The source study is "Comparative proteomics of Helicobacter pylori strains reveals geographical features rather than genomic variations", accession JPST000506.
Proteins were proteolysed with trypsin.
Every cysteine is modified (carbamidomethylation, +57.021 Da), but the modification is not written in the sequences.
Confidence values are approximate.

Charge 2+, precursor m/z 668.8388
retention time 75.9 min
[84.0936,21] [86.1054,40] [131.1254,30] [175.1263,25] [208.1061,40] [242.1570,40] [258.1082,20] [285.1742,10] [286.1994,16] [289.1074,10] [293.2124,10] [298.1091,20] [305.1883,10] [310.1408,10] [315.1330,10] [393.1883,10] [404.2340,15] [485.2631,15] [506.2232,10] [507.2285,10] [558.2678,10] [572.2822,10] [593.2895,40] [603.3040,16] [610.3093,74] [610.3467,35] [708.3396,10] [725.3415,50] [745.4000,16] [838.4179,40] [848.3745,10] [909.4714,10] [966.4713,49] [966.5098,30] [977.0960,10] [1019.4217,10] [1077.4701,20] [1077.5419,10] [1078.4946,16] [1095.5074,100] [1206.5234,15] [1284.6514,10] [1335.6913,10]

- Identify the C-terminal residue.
  Arginine, written R.

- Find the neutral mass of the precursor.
  Take the m/z, subtract 1.00728, multiply what remains by 2, and you get 1335.663 Da.

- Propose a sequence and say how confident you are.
  LQEGAIDCFKR - 0.99

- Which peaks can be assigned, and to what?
  1095.51	y9
610.31	y4
725.34	y5
966.47	y8
593.29	y4-NH3
838.42	y6
258.11	int(EGA)
1078.49	y9-NH3
909.47	y7

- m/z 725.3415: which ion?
  Peak m/z 725.3415 -> y5: the last 5 residues (DCFKR), charge 1+.

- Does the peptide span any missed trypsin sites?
  Missed sites: 1, after K10.

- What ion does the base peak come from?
  The ion y9 accounts for m/z 1095.5074: the last 9 residues (EGAIDCFKR), charge 1+.